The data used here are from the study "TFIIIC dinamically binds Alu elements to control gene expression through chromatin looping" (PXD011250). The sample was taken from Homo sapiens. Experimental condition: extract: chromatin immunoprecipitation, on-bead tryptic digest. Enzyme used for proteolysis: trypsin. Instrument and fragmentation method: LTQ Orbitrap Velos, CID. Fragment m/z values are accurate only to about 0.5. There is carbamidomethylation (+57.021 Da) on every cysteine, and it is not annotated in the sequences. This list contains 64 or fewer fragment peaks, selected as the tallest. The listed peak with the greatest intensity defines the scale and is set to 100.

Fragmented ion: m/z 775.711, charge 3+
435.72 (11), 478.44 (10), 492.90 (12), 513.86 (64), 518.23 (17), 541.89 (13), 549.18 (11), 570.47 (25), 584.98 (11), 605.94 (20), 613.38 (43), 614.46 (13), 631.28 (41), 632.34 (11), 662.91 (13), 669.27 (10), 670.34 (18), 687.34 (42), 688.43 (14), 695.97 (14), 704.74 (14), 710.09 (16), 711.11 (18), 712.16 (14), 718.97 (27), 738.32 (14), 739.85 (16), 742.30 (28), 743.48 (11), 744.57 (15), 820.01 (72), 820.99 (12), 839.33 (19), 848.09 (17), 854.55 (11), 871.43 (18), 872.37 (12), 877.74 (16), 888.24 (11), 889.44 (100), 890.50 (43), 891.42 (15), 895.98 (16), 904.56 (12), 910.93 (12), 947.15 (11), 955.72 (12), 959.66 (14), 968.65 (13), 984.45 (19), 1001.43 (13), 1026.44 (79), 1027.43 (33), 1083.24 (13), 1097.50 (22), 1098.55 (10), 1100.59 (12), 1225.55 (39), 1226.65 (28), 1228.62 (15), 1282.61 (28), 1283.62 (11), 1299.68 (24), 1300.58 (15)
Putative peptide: QSAERNSNLVGAAHEELQQSR selected as M+1 (prob. 90%); else DHFETLKNLENGFYINDQK (prob. 5%)
Modified residues: none; Elemental formula: C93H154N34O36; Explained intensity: 47%
Interpreted peaks, assuming the first: y_8^2+ 513.86, y_4 518.23, y_10^2+ or y_16^3+ 584.98, y_11^2+ 613.38, y_5 631.28, y_5 isotope 632.34, y_12^2+ 662.91, b_6-17 669.27, y_15^2+ 820.01, y_7-18 871.43, y_7 889.44, y_7 isotope 890.50, y_8 1026.44, y_8 isotope 1027.43, y_9 1097.50, y_11 1225.55, y_11 isotope 1226.65